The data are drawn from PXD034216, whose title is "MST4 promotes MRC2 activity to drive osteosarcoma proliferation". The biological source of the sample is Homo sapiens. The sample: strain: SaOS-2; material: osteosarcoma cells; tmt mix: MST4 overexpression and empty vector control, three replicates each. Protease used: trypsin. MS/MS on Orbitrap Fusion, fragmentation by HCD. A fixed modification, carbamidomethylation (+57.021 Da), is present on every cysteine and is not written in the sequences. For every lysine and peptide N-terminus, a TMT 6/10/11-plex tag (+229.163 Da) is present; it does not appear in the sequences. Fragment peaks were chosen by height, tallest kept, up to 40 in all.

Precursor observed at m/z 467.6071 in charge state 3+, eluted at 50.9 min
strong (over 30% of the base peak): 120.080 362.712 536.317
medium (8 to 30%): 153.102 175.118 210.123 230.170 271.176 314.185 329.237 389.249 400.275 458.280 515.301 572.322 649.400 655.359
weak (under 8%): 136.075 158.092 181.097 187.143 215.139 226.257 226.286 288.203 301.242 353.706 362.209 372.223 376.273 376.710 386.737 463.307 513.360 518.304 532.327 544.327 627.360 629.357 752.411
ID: VEGGT[Dehydrated]PLFTLR
How sure: highly likely
Explained intensity: 65% | Measured neutral mass: 1399.799 Da | Residues the ladder does not order: none
Peaks accounted for:
| m/z | ion |
|---|---|
| 120.080 | imm. F |
| 153.102 | int. T[Dehydrated]P-CO |
| 158.092 | y1-NH3 |
| 175.118 | y1 |
| 181.097 | int. T[Dehydrated]P |
| 187.143 | int. TL-CO |
| 215.139 | int. TL |
| 230.170 | tag ion |
| 271.176 | y2-NH3 |
| 288.203 | y2 |
| 301.242 | a1 |
| 329.237 | b1 |
| 362.209 | int. LFT |
| 372.223 | y3-NH3 |
| 389.249 | y3 |
| 458.280 | b2 |
| 515.301 | b3 |
| 518.304 | y4-H2O |
| 536.317 | y4 |
| 544.327 | a4 |
| 572.322 | b4 |
| 627.360 | a5 |
| 649.400 | y5 |
| 655.359 | b5 |
| 752.411 | b6 |